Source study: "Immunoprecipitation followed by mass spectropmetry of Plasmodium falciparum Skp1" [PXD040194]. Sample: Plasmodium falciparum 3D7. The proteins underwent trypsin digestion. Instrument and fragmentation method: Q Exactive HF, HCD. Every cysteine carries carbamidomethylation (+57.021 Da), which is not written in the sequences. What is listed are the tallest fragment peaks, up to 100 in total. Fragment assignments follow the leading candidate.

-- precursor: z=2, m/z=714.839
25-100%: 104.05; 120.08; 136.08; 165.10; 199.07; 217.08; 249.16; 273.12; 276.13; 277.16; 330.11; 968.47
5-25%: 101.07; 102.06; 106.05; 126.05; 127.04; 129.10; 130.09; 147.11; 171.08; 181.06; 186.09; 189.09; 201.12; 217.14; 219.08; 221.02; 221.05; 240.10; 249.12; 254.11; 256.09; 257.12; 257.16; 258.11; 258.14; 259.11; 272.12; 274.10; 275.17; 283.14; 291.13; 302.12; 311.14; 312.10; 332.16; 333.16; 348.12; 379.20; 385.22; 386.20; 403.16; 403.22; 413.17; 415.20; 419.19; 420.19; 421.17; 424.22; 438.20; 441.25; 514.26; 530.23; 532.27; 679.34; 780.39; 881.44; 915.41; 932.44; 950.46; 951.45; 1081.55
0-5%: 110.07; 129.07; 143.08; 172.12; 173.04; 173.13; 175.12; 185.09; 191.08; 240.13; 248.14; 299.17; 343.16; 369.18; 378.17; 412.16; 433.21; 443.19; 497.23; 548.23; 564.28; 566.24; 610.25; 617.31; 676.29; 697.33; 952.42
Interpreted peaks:
mz,ion
147.11,y1
275.17,y2
403.22,y3
532.27,y4
679.34,y5
780.39,y6
881.44,y7
968.47,y8
1081.55,y9
217.08,b2
348.12,b3
548.23,b5
129.10,y1-H2O
130.09,y1-NH3
257.16,y2-H2O
258.14,y2-NH3
385.22,y3-H2O
386.20,y3-NH3
514.26,y4-H2O
950.46,y8-H2O
951.45,y8-NH3
199.07,b2-H2O
330.11,b3-H2O
443.19,b4-H2O
530.23,b5-H2O
102.06,a1
189.09,a2
332.16,int. SMI
378.17,int. TFE
433.21,int. MIST
101.07,imm Q
104.05,imm M
120.08,imm F
Match: ESMISTTFEQQK (0.99)
Calculated mass: 1427.6602 Da; Share of listed intensity explained: 44%; Protein match: Rhoptry-associated protein 1 (PF3D7_1410400, Q8ILZ1); Precursor neutral mass: 1427.663 Da